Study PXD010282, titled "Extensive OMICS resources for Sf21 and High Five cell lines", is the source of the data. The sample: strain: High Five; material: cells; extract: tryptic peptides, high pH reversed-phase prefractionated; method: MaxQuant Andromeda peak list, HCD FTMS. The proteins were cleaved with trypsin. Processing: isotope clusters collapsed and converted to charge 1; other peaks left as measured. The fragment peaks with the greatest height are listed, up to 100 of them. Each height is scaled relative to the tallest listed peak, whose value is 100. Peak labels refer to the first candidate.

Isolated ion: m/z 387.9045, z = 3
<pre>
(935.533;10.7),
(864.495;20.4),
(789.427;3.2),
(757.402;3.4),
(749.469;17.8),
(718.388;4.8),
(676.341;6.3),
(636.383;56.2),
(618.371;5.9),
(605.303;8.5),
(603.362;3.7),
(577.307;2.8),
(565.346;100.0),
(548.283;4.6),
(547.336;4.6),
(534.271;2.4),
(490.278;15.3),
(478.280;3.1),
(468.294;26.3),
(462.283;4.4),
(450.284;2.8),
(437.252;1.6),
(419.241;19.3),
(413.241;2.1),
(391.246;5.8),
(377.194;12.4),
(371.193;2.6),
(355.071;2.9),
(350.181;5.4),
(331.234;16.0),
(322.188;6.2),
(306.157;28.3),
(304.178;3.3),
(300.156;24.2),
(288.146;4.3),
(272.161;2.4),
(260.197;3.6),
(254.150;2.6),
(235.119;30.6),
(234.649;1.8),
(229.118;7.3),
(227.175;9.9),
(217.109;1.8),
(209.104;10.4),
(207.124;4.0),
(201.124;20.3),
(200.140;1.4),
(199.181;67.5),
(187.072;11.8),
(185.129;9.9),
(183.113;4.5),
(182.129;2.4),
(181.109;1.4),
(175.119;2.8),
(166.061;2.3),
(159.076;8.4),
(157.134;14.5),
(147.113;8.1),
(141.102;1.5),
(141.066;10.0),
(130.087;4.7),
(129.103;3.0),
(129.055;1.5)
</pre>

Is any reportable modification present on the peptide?
No, nothing to report.

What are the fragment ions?
129.10 y1-H2O
130.09 y1-NH3
147.11 y1
157.13 internal-IA-CO
159.08 internal-AD-CO
181.11 internal-HA-CO
185.13 internal-IA
187.07 internal-AD
199.18 a2
201.12 internal-DI-CO
207.12 internal-PH-CO
209.10 internal-HA
227.18 b2
229.12 internal-DI
234.65 y4++
235.12 internal-PH
260.20 y2
300.16 internal-IAD
306.16 internal-APH
322.19 internal-HAI
331.23 y3
371.19 internal-ADIA
377.19 internal-APHA
413.24 b4
419.24 internal-IAPH
450.28 y4-H2O
468.29 y4
565.35 y5
636.38 y6
749.47 y7
864.50 y8
935.53 y9

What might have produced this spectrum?
LIADIAPHAIK (99%)

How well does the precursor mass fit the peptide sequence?
Against the calculated m/z of 387.9045, the error is -0.1 ppm.

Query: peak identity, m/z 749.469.
m/z 749.469, ion y7, the last 7 residues (IAPHAIK), charge 1+.